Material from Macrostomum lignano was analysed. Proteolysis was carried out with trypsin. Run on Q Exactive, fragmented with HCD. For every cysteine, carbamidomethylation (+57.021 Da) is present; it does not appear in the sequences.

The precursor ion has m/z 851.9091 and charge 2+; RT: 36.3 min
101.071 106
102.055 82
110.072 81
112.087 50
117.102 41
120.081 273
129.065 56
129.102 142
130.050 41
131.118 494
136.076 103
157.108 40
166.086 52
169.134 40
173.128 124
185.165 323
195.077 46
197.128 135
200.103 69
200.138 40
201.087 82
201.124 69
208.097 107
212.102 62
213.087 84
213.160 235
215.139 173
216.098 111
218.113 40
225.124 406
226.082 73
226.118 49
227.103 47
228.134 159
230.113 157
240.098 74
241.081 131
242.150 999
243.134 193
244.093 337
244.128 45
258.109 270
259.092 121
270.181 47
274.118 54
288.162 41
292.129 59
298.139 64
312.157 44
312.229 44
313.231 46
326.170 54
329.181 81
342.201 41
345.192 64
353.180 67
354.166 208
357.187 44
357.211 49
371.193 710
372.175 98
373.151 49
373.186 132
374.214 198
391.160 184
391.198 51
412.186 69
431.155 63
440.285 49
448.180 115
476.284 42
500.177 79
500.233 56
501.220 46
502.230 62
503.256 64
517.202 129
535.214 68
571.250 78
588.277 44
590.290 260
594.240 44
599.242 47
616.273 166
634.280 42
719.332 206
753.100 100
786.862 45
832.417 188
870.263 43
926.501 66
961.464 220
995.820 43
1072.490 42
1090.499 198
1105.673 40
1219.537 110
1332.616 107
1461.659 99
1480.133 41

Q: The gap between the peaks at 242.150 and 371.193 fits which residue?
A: Peak-to-peak difference 129.043; matches glutamate (E), residue mass 129.043.

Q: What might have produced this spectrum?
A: IQELEEELESERQA 0.99

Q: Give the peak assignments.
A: Q immonium 101.071, E immonium 102.055, R-NH3 immonium 112.087, y2-H2O+ 200.103, y2-NH3+ 201.087, y2+ 218.113, b2-NH3+ 225.124, b2+ 242.150, b3-H2O+ 353.180, b3-NH3+ 354.166, y3-NH3+ 357.187, b3+ 371.193, int(ELE) 372.175, int(SER) 373.186, y3+ 374.214, int(QELE) 500.233, int(ELEE) 501.220, y4+ 503.256, y5+ 590.290, y6+ 719.332, y13-NH3++ 786.862, y7+ 832.417, y8+ 961.464, y9-H2O+ 1072.490, y9+ 1090.499, y10+ 1219.537, y11+ 1332.616, y12+ 1461.659

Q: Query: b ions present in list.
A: b2 and b3.

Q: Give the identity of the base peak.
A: m/z 242.150: b2+, the first 2 residues (IQ), charge 1+.

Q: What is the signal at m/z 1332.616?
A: The peak at m/z 1332.616 comes from y11+, that is, the last 11 residues (LEEELESERQA), charge 1+.